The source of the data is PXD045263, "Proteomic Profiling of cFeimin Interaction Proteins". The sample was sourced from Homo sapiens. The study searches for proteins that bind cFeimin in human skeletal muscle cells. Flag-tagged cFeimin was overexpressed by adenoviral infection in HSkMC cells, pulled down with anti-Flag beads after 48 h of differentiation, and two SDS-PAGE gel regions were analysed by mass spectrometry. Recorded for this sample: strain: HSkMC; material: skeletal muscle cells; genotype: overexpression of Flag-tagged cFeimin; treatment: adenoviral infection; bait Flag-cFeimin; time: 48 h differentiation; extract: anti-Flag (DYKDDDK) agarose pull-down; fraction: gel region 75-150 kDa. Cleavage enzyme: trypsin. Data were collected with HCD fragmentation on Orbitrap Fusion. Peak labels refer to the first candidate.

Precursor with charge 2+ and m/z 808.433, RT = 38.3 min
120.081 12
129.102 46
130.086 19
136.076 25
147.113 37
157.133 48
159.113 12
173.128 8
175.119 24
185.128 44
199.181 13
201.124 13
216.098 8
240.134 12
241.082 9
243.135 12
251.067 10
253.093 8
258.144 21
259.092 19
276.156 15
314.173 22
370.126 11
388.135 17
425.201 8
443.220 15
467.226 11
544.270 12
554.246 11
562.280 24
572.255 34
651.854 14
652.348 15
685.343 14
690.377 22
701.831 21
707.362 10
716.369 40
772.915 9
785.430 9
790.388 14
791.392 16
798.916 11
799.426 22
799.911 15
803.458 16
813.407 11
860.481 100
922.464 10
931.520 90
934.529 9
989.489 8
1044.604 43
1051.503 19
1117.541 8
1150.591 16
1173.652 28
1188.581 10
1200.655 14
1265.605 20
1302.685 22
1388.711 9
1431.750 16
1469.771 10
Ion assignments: 129.102 (y1-H2O); 130.086 (y1-NH3); 147.113 (y1); 157.133 (a2); 185.128 (b2); 216.098 (int(NT)); 241.082 (int(EE-H2O)); 243.135 (int(LE)); 258.144 (y2-H2O); 259.092 (int(EE)); 276.156 (y2); 314.173 (b3); 370.126 (int(EEE-H2O)); 388.135 (int(EEE)); 425.201 (b4-H2O); 443.220 (b4); 544.270 (y5-H2O); 554.246 (b5-H2O); 562.280 (y5); 572.255 (b5); 651.854 (y12++); 685.343 (b6); 690.377 (y6); 707.362 (y13-H2O++); 716.369 (y13++); 772.915 (y14++); 799.426 (precursor-H2O++); 799.911 (precursor-NH3++); 803.458 (y7); 813.407 (b8); 860.481 (y8); 931.520 (y9); 1044.604 (y10); 1150.591 (b11-H2O); 1173.652 (y11); 1302.685 (y12); 1431.750 (y13); 1469.771 (b14)
Suggested sequence: ALEEELAGLKNTAEK
Posterior probability: 0.99
PTMs: none; Molecular formula: C69H118N18O26; Protein match: Structural maintenance of chromosomes protein 2 (SMC2, O95347); Protein's organism: Homo sapiens; Precursor neutral mass: 1614.851 Da; Residues whose order the peaks leave open: N11-A13